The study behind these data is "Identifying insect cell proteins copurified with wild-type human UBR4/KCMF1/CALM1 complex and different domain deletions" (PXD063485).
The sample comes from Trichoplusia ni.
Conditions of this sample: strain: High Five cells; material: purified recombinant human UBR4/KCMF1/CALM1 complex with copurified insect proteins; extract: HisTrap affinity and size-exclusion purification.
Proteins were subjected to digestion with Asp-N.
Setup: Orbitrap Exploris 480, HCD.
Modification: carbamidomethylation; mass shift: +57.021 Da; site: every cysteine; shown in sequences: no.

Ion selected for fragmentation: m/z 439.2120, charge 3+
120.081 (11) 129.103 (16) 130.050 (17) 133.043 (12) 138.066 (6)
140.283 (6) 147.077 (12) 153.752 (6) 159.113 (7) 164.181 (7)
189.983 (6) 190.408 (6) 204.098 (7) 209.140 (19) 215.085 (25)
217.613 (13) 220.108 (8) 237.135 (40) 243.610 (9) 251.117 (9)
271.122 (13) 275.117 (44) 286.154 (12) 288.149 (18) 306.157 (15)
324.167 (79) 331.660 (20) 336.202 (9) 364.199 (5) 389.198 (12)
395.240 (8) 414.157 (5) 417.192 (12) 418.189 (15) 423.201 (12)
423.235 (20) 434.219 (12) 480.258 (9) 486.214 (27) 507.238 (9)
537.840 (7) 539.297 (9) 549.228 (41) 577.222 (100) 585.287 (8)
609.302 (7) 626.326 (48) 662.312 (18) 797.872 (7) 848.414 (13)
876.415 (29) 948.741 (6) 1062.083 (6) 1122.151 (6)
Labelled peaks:
* 130.050 = y(1)-NH3
* 133.043 = imm. C(cam)
* 147.077 = y(1)
* 204.098 = y(2)
* 271.122 = b(2)-NH3
* 288.149 = b(2)
* 306.157 = int(SVH-H2O)
* 324.167 = int(SVH)
* 336.202 = int(VHV)
* 389.198 = a(3)
* 417.192 = b(3)
* 423.201 = y(4)-NH3
* 423.235 = int(SVHV)
* 507.238 = b(8)^2
* 539.297 = y(5)
* 549.228 = a(4)
* 577.222 = b(4)
* 585.287 = b(10)^2
* 609.302 = y(6)-NH3
* 626.326 = y(6)
* 848.414 = a(7)
* 876.415 = b(7)
Proposed sequence: MRECISVHVGQ (very strong)
PTMs: only the fixed ones
Molecular formula: C53H90N18O17S2
Mass error: -2.4 ppm
Share of listed intensity explained: 56%
Protein: Tubulin alpha chain (LOC113497986, A0A2H4WW89)
Taxon: Trichoplusia ni
Precursor neutral mass: 1314.614 Da
Termini: one end was not made by the enzyme